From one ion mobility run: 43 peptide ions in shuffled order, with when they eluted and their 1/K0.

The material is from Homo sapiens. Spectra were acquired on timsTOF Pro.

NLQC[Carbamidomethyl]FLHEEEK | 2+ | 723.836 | 42.1 min | 1.047
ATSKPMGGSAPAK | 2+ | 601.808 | 4.7 min | 0.937
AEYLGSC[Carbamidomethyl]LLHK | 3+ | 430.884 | 44.5 min | 0.763
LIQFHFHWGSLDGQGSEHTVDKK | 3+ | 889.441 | 56.3 min | 1.122
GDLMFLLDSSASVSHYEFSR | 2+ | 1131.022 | 87.8 min | 1.334
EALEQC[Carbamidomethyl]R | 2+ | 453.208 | 14.1 min | 0.799
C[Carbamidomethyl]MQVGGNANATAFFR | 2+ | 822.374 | 57.9 min | 1.080
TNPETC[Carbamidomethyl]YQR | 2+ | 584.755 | 18.5 min | 0.880
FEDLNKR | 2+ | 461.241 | 16.3 min | 0.825
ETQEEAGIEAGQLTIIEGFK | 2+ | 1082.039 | 81.2 min | 1.236
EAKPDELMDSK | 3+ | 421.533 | 26.4 min | 0.760
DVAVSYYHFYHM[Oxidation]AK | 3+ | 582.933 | 44.6 min | 0.847
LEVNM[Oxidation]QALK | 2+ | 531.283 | 33.7 min | 0.878
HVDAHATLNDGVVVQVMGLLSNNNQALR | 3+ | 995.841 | 90.9 min | 1.059
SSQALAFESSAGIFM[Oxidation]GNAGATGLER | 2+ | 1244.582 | 74.1 min | 1.302
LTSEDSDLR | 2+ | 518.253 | 23.8 min | 0.847
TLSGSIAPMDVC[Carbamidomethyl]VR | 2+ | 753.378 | 59.1 min | 1.022
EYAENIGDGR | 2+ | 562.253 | 27.0 min | 0.885
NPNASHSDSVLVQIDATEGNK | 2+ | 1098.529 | 45.1 min | 1.247
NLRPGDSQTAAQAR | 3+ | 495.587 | 18.4 min | 0.807
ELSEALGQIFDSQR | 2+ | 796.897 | 75.9 min | 1.054
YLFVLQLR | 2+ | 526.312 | 79.5 min | 0.889
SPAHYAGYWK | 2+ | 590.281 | 29.5 min | 0.906
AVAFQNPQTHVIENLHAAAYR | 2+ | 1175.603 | 53.9 min | 1.286
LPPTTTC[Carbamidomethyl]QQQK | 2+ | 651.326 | 19.3 min | 0.927
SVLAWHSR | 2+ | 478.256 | 28.7 min | 0.850
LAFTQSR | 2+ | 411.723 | 26.6 min | 0.780
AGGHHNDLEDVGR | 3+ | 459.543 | 16.4 min | 0.775
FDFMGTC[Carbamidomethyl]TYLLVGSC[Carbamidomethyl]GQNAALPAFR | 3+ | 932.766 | 100.6 min | 1.137
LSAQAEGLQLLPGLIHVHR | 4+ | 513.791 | 72.9 min | 0.792
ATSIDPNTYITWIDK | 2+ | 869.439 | 79.8 min | 1.105
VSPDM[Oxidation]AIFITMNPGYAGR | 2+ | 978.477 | 77.0 min | 1.154
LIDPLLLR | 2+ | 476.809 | 72.9 min | 0.850
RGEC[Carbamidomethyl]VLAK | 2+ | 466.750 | 7.9 min | 0.824
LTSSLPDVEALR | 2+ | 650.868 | 60.6 min | 0.961
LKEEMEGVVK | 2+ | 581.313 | 29.0 min | 0.900
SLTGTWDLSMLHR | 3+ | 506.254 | 67.1 min | 0.814
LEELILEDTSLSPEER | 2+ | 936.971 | 73.1 min | 1.135
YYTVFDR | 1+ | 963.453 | 44.4 min | 1.279
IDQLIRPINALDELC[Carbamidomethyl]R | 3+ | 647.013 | 74.5 min | 0.880
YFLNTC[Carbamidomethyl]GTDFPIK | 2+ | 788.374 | 71.2 min | 1.065
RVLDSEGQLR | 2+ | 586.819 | 24.9 min | 0.919
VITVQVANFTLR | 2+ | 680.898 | 72.2 min | 0.987